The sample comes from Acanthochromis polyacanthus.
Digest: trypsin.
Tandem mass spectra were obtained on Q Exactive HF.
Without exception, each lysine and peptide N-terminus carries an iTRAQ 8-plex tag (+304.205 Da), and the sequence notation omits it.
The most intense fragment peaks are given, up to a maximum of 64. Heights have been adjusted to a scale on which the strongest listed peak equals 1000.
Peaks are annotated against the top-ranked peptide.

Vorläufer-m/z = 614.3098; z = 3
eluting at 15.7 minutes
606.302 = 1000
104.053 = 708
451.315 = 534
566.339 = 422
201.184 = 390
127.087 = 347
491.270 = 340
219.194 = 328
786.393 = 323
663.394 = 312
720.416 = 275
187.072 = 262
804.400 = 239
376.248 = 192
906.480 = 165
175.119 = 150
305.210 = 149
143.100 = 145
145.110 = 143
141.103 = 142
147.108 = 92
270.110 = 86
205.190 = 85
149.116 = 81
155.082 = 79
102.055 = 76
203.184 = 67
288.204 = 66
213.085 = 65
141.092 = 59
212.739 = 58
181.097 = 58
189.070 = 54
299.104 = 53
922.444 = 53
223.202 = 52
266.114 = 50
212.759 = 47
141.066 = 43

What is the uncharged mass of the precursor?
Neutral mass: 1839.908 Da; formula: (m/z − 1.00728) × 3.

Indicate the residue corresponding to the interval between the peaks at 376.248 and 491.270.
With a residue mass of 115.027, aspartate (D) matches the gap of 115.022.

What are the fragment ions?
mz,ion
451.315,y1
566.339,y2
663.394,y3
720.416,y4
906.480,y6
376.248,b1
491.270,b2
606.302,b3
804.400,b5
786.393,b5-H2O
127.087,int. GP-CO
155.082,int. GP
187.072,int. GE
189.070,int. MG
213.085,int. DP
270.110,int. GPD
102.055,imm(E)
104.053,imm(M)
305.210,tag ion

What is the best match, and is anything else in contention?
ADDPTMGEGPDK - 0.99

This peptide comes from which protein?
Syntaxin-binding protein 1 (A0A3Q1FCV4), residues 214 to 225 (not unique: other genes encoding it, 4).

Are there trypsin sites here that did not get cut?
Missed cleavages: none.